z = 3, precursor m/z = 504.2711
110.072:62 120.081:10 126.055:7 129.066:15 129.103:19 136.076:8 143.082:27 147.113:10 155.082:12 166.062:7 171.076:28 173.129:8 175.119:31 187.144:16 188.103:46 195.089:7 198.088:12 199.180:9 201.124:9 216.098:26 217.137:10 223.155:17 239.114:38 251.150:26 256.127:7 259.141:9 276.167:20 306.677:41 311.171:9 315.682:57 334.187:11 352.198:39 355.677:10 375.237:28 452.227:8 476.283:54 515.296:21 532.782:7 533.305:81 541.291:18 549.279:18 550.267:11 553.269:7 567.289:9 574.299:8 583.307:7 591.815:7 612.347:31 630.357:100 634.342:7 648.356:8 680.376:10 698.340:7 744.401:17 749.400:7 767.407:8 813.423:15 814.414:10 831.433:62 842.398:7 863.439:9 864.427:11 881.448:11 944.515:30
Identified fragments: 175.119 -> y1 +R | 276.167 -> y2 +T | 375.237 -> y3 +V | 476.283 -> y4 +T | 533.305 -> y5 +G | 630.357 -> y6 +P | 315.682 -> y6++ | 744.401 -> y7 +N | 831.433 -> y8 +S | 944.515 -> y9 +I | 541.291 -> y10++ +H | 591.815 -> y11++ +T | 648.356 -> y12++ +I | 216.098 -> b2 +NT | 567.289 -> b5 +ITH | 680.376 -> b6 +I | 767.407 -> b7 +S | 881.448 -> b8 +N | 259.141 -> y2-NH3 | 515.296 -> y5-H2O | 612.347 -> y6-H2O | 306.677 -> y6-H2O++ | 813.423 -> y8-H2O | 814.414 -> y8-NH3 | 532.782 -> y10-NH3++ | 583.307 -> y11-NH3++ | 198.088 -> b2-H2O | 311.171 -> b3-H2O | 549.279 -> b5-H2O | 550.267 -> b5-NH3 | 749.400 -> b7-H2O | 863.439 -> b8-H2O | 864.427 -> b8-NH3 | 188.103 -> a2 | 155.082 -> internal-PG | 173.129 -> internal-IS-CO | 201.124 -> internal-IS | 223.155 -> internal-HI-CO | 239.114 -> internal-TH | 251.150 -> internal-HI | 256.127 -> internal-PGT | 334.187 -> internal-ITH-H2O | 352.198 -> internal-ITH | 452.227 -> internal-HISN | 110.072 -> imm. H
Sequence: NTITHISNPGTVTR [99%]
PTMs: none; Calculated mass: 1509.7900 Da; Precursor mass error: +1.0 ppm; Bonds covered: 12 of 13; Taxon: Mus musculus; Residues the ladder does not order: N1-T2

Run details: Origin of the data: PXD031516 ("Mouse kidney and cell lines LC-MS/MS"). The sample originates from Mus musculus. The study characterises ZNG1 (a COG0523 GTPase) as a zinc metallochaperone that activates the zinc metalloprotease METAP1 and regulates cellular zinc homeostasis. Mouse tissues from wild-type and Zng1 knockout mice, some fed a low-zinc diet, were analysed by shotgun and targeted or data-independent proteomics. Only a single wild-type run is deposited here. Sample details: genotype: wild type. The protein sample was treated with trypsin for digestion. The fragments were produced by HCD.